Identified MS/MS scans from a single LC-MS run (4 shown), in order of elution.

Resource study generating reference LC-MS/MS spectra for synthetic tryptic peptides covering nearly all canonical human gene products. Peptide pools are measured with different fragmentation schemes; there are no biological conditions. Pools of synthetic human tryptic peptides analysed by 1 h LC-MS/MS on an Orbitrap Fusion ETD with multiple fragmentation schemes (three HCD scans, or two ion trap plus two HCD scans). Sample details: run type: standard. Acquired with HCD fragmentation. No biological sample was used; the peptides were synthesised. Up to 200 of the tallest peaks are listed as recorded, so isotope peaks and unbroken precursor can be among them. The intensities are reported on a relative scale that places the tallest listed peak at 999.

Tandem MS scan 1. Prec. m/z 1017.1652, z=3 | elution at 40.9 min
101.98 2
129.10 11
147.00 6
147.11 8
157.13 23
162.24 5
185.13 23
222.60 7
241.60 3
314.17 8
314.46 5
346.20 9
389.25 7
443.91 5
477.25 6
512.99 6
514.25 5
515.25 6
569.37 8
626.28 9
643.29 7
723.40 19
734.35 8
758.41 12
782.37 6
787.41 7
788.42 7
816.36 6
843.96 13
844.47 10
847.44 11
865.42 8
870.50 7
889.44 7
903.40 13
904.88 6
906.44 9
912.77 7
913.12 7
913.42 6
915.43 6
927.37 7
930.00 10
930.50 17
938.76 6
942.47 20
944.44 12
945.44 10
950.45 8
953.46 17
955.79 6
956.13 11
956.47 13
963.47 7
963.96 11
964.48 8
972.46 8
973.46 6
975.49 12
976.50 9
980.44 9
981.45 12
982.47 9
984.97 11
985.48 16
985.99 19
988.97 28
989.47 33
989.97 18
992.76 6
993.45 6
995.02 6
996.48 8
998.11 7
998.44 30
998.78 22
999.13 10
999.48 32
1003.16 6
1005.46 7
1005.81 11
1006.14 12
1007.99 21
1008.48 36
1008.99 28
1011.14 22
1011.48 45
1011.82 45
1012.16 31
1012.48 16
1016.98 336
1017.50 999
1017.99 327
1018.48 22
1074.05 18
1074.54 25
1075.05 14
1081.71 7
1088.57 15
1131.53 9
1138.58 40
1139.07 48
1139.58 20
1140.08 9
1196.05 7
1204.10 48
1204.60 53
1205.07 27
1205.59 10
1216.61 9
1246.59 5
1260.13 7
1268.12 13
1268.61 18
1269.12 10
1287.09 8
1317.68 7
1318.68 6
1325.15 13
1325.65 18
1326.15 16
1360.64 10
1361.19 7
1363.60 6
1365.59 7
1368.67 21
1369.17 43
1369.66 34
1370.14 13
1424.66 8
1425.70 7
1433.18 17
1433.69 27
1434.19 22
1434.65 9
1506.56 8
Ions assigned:
129.10,y1-H2O
147.11,y1
157.13,a2
185.13,b2
314.17,b3
346.20,y3
477.25,y4
515.25,b5
626.28,b6-NH3
643.29,b6
723.40,y12++
734.35,y6
787.41,y13++
843.96,y14++
844.47,y14++ M+1
847.44,y7
903.40,b8
912.77,y23+++
930.00,y16++
930.50,y16++ M+1
955.79,y24+++
956.13,y24+++ M+1
956.47,y24+++ M+2
972.46,b17-H2O++
975.49,y8
976.50,y8 M+1
981.45,b17++
1011.14,prec-H2O+++
1011.48,prec-NH3+++
1011.82,prec-NH3+++ M+1
1074.05,y18++
1088.57,y9
1138.58,y19++
1204.10,y20++
1204.60,y20++ M+1
1268.12,y21++
1268.61,y21++ M+1
1269.12,y21++ M+2
1317.68,y11
1318.68,y11 M+1
1325.15,y22++
1325.65,y22++ M+1
1326.15,y22++ M+2
1368.67,y23++
1369.17,y23++ M+1
1424.66,y24-NH3++
1433.18,y24++
1433.69,y24++ M+1
1434.19,y24++ M+2
Hits:
1. ALESNQMEC[+57.0215]QTALQKTQLQLQEMAQK (prob. 0.99)
Modifications: carbamidomethylation on C9

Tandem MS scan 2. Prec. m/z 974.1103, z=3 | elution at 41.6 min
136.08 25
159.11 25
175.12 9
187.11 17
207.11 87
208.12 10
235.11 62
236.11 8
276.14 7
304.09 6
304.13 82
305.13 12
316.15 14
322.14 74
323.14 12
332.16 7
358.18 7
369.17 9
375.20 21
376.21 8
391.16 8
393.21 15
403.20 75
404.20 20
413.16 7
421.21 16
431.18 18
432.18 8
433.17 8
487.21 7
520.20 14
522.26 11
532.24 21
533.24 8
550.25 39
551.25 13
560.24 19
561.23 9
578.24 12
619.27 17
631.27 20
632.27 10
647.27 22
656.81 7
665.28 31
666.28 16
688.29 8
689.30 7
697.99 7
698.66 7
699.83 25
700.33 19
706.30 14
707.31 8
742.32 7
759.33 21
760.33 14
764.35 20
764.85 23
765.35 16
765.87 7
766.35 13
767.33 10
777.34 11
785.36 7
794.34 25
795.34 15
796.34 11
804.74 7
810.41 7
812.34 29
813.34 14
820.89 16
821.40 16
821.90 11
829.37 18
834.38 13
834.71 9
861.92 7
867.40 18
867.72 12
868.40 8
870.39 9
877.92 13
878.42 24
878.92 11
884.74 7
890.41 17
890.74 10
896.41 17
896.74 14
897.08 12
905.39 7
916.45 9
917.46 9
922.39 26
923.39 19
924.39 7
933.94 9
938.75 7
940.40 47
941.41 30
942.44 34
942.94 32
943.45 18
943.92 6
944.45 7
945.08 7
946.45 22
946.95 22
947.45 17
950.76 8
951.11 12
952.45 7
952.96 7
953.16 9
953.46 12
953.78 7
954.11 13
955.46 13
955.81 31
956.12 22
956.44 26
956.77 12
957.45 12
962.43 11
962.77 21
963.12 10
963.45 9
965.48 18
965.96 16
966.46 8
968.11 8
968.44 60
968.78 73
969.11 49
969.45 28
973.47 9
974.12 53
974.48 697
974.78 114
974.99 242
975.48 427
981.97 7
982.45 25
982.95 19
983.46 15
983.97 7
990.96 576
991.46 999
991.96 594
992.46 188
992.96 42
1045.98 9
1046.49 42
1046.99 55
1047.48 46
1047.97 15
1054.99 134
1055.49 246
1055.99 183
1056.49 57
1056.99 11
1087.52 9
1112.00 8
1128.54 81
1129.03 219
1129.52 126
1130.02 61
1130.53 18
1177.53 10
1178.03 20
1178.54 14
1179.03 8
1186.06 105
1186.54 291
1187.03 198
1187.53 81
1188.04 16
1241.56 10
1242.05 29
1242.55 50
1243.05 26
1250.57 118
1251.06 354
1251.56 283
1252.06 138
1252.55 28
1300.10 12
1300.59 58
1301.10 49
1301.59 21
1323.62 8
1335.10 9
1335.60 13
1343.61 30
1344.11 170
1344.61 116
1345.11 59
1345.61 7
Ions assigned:
136.08,immonium Y
175.12,y1
207.11,a2
208.12,a2 M+1
235.11,b2
236.11,b2 M+1
304.13,b3-H2O
305.13,b3-H2O M+1
316.15,internal-SVE
322.14,b3
323.14,b3 M+1
391.16,internal-DFQ
393.21,a4
403.20,b4-H2O
404.20,b4-H2O M+1
421.21,b4
431.18,internal-SVED
432.18,internal-SVED M+1
520.20,internal-EDFQ
522.26,a5
532.24,b5-H2O
533.24,b5-H2O M+1
550.25,b5
551.25,b5 M+1
647.27,b6-H2O
665.28,b6
666.28,b6 M+1
699.83,y13++
700.33,y13++ M+1
764.35,y14++
764.85,y14++ M+1
765.35,y14++ M+2
777.34,y7-H2O
794.34,b7-H2O
795.34,b7-H2O M+1
796.34,b7-H2O M+2
812.34,b7
813.34,b7 M+1
820.89,y15++
821.40,y15++ M+1
821.90,y15++ M+2
877.92,y16++
878.42,y16++ M+1
878.92,y16++ M+2
922.39,b8-H2O
923.39,b8-H2O M+1
924.39,b8-H2O M+2
933.94,y17-NH3++
940.40,b8
941.41,b8 M+1
942.44,y17++
942.94,y17++ M+1
968.11,prec-H2O+++
968.44,prec-NH3+++
968.78,prec-NH3+++ M+1
969.11,prec-NH3+++ M+2
969.45,prec-NH3+++ M+3
981.97,y18-H2O++
982.45,y18-NH3++
982.95,y18-NH3++ M+1
983.46,y18-NH3++ M+2
983.97,y18-NH3++ M+3
990.96,y18++
991.46,y18++ M+1
991.96,y18++ M+2
992.46,y18++ M+3
1045.98,y19-H2O++
1046.49,y19-NH3++
1046.99,y19-NH3++ M+1
1047.48,y19-NH3++ M+2
1047.97,y19-NH3++ M+3
1054.99,y19++
1055.49,y19++ M+1
1055.99,y19++ M+2
1056.49,y19++ M+3
1112.00,b20-NH3++
1128.54,y20++
1177.53,y21-NH3++
1178.03,y21-NH3++ M+1
1178.54,y21-NH3++ M+2
1186.06,y21++
1241.56,y22-H2O++
1242.05,y22-NH3++
1242.55,y22-NH3++ M+1
1243.05,y22-NH3++ M+2
1250.57,y22++
1300.10,y23++
1335.10,y24-NH3++
1335.60,y24-NH3++ M+1
1343.61,y24++
Hits:
1. AYSVEDFQPENLESGGVFRNGTC[+57.0215]TSR (prob. 0.90)
Modifications: carbamidomethylation on C23

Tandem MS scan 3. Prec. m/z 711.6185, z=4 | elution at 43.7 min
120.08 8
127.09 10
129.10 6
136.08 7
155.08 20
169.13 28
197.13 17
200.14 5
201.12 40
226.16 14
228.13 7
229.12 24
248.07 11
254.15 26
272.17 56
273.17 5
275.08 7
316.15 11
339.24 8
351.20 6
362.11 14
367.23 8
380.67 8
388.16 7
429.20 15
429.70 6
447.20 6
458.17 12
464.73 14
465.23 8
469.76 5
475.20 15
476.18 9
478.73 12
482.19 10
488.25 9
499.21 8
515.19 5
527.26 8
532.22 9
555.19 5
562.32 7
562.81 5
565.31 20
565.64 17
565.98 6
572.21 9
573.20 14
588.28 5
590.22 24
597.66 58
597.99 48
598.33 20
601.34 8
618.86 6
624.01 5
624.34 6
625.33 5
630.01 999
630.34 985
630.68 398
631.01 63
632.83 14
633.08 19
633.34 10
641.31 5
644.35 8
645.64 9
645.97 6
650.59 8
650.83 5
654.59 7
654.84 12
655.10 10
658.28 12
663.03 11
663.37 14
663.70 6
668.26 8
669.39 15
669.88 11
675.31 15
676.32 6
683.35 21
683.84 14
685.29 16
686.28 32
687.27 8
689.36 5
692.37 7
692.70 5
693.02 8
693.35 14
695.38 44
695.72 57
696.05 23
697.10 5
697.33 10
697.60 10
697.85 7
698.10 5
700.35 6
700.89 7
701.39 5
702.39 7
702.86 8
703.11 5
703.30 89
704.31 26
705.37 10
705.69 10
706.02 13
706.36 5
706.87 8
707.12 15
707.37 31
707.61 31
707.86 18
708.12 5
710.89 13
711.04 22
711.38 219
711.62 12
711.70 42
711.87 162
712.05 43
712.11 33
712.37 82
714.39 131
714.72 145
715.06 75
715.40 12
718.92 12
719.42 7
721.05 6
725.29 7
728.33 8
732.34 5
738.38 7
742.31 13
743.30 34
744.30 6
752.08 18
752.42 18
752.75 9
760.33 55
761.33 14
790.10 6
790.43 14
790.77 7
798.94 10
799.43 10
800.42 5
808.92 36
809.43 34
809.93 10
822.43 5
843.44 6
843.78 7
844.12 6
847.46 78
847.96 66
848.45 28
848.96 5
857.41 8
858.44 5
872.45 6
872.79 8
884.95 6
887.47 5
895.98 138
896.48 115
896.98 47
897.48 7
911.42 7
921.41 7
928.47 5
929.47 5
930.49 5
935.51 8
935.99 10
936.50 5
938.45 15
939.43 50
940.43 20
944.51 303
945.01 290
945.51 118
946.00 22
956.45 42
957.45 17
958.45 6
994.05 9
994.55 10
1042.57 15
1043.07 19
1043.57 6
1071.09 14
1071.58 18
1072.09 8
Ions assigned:
127.09,internal-GP-CO
155.08,internal-GP
169.13,internal-PV-CO
197.13,internal-PV
200.14,internal-NL-CO
201.12,a2
228.13,internal-NL
229.12,b2
248.07,internal-SC[+57.0215]
254.15,internal-GPV
272.17,y2
273.17,y2 M+1
275.08,internal-C[+57.0215]N
316.15,b3
351.20,internal-GPVP
362.11,internal-SC[+57.0215]N
367.23,internal-LGPV
388.16,internal-C[+57.0215]NL
458.17,b4-H2O
469.76,y8++
475.20,internal-LSC[+57.0215]N
476.18,b4
488.25,y4
562.32,y10++
562.81,y10++ M+1
565.31,y15+++
565.64,y15+++ M+1
565.98,y15+++ M+2
572.21,b5-H2O
573.20,b5-NH3
590.22,b5
597.66,y16+++
597.99,y16+++ M+1
598.33,y16+++ M+2
601.34,y5
618.86,y11++
630.01,y17+++
630.34,y17+++ M+1
630.68,y17+++ M+2
631.01,y17+++ M+3
632.83,y23++++
633.08,y23++++ M+1
654.59,y24++++
654.84,y24++++ M+1
663.03,y18+++
663.37,y18+++ M+1
663.70,y18+++ M+2
669.39,y12++
669.88,y12++ M+1
675.31,a6
685.29,b6-H2O
686.28,b6-NH3
695.38,y19+++
695.72,y19+++ M+1
696.05,y19+++ M+2
703.30,b6
704.31,b6 M+1
707.12,prec-H2O++++
707.37,prec-NH3++++
707.61,prec-NH3++++ M+1
707.86,prec-NH3++++ M+2
711.62,prec++++
714.39,y20+++
714.72,y20+++ M+1
715.06,y20+++ M+2
718.92,y13++
719.42,y13++ M+1
732.34,a7
738.38,y6
742.31,b7-H2O
743.30,b7-NH3
744.30,b7-NH3 M+1
752.08,y21+++
752.42,y21+++ M+1
752.75,y21+++ M+2
760.33,b7
761.33,b7 M+1
790.10,y22+++
790.43,y22+++ M+1
790.77,y22+++ M+2
798.94,y14++
799.43,y14++ M+1
843.44,y23+++
847.46,y15++
847.96,y15++ M+1
848.45,y15++ M+2
848.96,y15++ M+3
872.45,y24+++
872.79,y24+++ M+1
887.47,y16-NH3++
895.98,y16++
896.48,y16++ M+1
896.98,y16++ M+2
897.48,y16++ M+3
935.51,y17-H2O++
935.99,y17-NH3++
936.50,y17-NH3++ M+1
938.45,b9-H2O
939.43,b9-NH3
940.43,b9-NH3 M+1
944.51,y17++
945.01,y17++ M+1
945.51,y17++ M+2
946.00,y17++ M+3
956.45,b9
957.45,b9 M+1
958.45,b9 M+2
994.05,y18++
994.55,y18++ M+1
1042.57,y19++
1043.07,y19++ M+1
1043.57,y19++ M+2
1071.09,y20++
Hits:
1. DLSC[+57.0215]NLGPVPPPC[+57.0215]VTLGKSLHLSEPR (prob. 0.90)
Modifications: carbamidomethylation on C4 and carbamidomethylation on C13

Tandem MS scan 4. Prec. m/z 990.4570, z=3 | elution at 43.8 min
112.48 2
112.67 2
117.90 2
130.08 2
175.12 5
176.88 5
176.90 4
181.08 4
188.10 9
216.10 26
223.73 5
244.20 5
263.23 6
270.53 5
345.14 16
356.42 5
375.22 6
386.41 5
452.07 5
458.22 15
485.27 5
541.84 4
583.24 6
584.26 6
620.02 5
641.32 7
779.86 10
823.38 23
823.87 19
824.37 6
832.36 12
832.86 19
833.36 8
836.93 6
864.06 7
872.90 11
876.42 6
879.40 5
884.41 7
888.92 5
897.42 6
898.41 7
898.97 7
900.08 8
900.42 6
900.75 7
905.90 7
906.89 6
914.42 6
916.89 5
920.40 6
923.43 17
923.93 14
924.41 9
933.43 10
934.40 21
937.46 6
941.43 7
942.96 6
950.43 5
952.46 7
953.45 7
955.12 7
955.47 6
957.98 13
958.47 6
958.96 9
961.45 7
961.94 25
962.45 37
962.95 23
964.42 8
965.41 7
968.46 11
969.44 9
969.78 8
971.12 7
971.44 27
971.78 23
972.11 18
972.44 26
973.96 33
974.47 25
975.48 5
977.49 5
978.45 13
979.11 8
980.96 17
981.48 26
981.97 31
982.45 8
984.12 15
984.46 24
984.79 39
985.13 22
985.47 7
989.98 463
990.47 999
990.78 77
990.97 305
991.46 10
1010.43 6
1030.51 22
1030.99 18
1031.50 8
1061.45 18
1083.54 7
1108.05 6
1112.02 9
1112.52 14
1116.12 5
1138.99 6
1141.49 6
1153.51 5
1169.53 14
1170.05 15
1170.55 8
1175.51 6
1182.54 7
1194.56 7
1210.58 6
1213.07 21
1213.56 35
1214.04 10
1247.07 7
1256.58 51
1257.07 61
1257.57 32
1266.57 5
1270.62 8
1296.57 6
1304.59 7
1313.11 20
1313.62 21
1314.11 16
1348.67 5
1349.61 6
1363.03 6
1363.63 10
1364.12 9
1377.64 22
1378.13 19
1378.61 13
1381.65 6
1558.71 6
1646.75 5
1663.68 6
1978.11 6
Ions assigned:
175.12,y1
188.10,a2
216.10,b2
345.14,b3
458.22,b4
779.86,y13++
823.38,y14++
823.87,y14++ M+1
824.37,y14++ M+2
872.90,y15++
914.42,y16-H2O++
923.43,y16++
923.93,y16++ M+1
968.46,y8-NH3
973.96,y17++
1030.51,y18++
1112.02,y19++
1112.52,y19++ M+1
1169.53,y20++
1213.07,y21++
1213.56,b22-H2O++
1214.04,b22-NH3++
1256.58,y22++
1304.59,y23-NH3++
1313.11,y23++
1377.64,y24++
1558.71,y13
Hits:
1. NTELSSDYLTTVSPTSQC[+57.0215]SMLKYMGR (prob. 0.90)
Modifications: carbamidomethylation on C18